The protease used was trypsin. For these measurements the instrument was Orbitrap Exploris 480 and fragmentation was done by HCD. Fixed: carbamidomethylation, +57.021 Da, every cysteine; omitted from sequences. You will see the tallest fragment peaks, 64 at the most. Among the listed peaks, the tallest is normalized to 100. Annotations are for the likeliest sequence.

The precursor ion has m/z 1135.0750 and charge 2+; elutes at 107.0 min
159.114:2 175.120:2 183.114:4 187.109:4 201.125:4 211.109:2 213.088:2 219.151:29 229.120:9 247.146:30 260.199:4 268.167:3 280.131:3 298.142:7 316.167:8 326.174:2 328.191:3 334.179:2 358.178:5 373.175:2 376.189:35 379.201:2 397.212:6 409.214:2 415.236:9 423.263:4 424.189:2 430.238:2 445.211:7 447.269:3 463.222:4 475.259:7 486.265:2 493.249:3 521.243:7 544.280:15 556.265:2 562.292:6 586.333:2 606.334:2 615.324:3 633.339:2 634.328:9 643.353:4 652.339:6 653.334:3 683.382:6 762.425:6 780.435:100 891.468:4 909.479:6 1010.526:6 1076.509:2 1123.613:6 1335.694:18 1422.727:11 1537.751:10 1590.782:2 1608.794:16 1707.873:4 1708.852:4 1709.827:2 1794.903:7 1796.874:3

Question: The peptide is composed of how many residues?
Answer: Peptide length = 20 residues.

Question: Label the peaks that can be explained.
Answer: 260.199 = y(2) +LK, 423.263 = y(3) +Y, 586.333 = y(4) +Y, 683.382 = y(5) +P, 780.435 = y(6) +P, 909.479 = y(7) +E, 1010.526 = y(8) +T, 1123.613 = y(9) +L, 1335.694 = y(11) +PD, 1422.727 = y(12) +S, 1537.751 = y(13) +D, 1608.794 = y(14) +A, 1707.873 = y(15) +V, 1794.903 = y(16) +S, 247.146 = b(2) +FV, 376.189 = b(3) +E, 475.259 = b(4) +V, 562.292 = b(5) +S, 891.468 = y(7)-H2O, 1590.782 = y(14)-H2O, 358.178 = b(3)-H2O, 544.280 = b(5)-H2O, 643.353 = b(6)-H2O, 219.151 = a(2), 159.114 = internal-VS-CO, 187.109 = internal-VS, 201.125 = internal-VE-CO, 211.109 = internal-VE-H2O, 213.088 = internal-PD, 229.120 = internal-VE, 326.174 = internal-PDL, 328.191 = internal-VEV, 373.175 = internal-SVAD, 424.189 = internal-PYY, 521.243 = internal-PPYY, 556.265 = internal-PDLTE, 634.328 = internal-PPYYL

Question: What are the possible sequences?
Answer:
1) FVEVSVADSPDLTEPPYYLK (prob. 0.99)

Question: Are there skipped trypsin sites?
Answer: Missed cleavages: none.